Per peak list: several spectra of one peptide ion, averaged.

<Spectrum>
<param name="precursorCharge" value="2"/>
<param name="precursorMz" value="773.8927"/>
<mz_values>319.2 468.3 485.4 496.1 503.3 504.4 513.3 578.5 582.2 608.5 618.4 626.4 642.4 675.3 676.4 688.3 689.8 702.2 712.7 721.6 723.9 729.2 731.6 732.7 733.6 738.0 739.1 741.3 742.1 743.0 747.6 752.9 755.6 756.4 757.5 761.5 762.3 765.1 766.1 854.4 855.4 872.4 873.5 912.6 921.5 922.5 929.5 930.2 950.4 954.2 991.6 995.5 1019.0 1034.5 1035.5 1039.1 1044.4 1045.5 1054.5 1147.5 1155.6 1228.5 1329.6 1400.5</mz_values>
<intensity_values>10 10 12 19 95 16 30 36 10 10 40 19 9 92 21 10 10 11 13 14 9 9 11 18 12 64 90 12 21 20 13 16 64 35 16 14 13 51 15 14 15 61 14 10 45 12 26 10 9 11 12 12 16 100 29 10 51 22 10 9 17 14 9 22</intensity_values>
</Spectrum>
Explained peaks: 319.2 -> y3 +TAK, 503.3 -> y5 +PS, 618.4 -> y6 +D, 675.3 -> y7 +G, 921.5 -> y9 +M(+15.99)V, 1034.5 -> y10 +L, 1147.5 -> y11 +I, 513.3 -> b5, 626.4 -> b6 +L, 872.4 -> b8 +M(+15.99)V, 929.5 -> b9 +G, 1044.4 -> b10 +D, 1228.5 -> b12 +PS, 1329.6 -> b13 +T, 854.4 -> b8-18, 855.4 -> b8-17, 765.1 -> precursor-18^2, 504.4 -> y5 M+1, 676.4 -> y7 M+1, 873.5 -> b8 M+1, 922.5 -> y9 M+1, 1035.5 -> y10 M+1, 1045.5 -> b10 M+1
Call: GDINILM(+15.99)VGDPSTAK, probability 0.99
Modified residues: oxidation on M7 | Chemical formula: C65H111N17O24S | Theoretical neutral mass: 1545.7709 Da | Bond coverage: 8 of 14 | Taxon: Schizosaccharomyces pombe | Residues the ladder does not order: G1-N4, M7-V8, P11-S12, A14-K15

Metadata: Organism of origin: Schizosaccharomyces pombe. Which fragmentation method? CID. Fragment m/z values are accurate only to about 0.5.